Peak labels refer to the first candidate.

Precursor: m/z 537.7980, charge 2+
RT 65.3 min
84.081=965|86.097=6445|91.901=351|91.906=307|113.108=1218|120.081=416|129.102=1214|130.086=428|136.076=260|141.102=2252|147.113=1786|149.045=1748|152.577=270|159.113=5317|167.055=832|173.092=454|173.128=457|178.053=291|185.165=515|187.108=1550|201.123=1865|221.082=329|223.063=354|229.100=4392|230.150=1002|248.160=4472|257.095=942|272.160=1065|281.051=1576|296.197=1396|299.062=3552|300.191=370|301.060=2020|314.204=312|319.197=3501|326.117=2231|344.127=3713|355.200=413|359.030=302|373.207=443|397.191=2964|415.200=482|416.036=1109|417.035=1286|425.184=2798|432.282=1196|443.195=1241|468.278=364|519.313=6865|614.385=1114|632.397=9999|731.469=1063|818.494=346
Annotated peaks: [(632.397, "y6"), (519.313, "y5"), (86.097, "immonium L/I"), (159.113, "SV-CO internal"), (248.160, "y2"), (229.100, "a2"), (344.127, "b3"), (319.197, "y3"), (425.184, "b4-H2O"), (326.117, "b3-H2O"), (201.123, "LS internal"), (147.113, "y1"), (187.108, "SV internal"), (443.195, "b4"), (129.102, "y1-H2O"), (432.282, "y4"), (614.385, "y6-H2O"), (272.160, "SLA internal"), (731.469, "y7"), (230.150, "y2-H2O"), (84.081, "immonium K-NH3"), (257.095, "b2"), (415.200, "a4"), (173.128, "LS-CO internal"), (173.092, "AT internal"), (373.207, "SLAT internal"), (130.086, "y1-NH3"), (300.191, "LSV internal"), (818.494, "y8")]
Match: C[Pyro-carbamidomethyl]LSVISLATK (prob. 0.75) / something unlisted (prob. 0.25)
Observed mass: 1073.581 Da

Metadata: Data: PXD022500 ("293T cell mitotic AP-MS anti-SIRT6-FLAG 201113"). Sample species: Homo sapiens. Conditions of this sample: strain: HEK293T; material: cells; treatment: paclitaxel (mitotic arrest); time: mitosis; medium: DMEM with 10% fetal bovine serum; extract: anti-FLAG immunoprecipitation, in-gel digest. Proteins were cut into peptides with trypsin. Tandem mass spectra were obtained on Q Exactive HF by means of HCD fragmentation.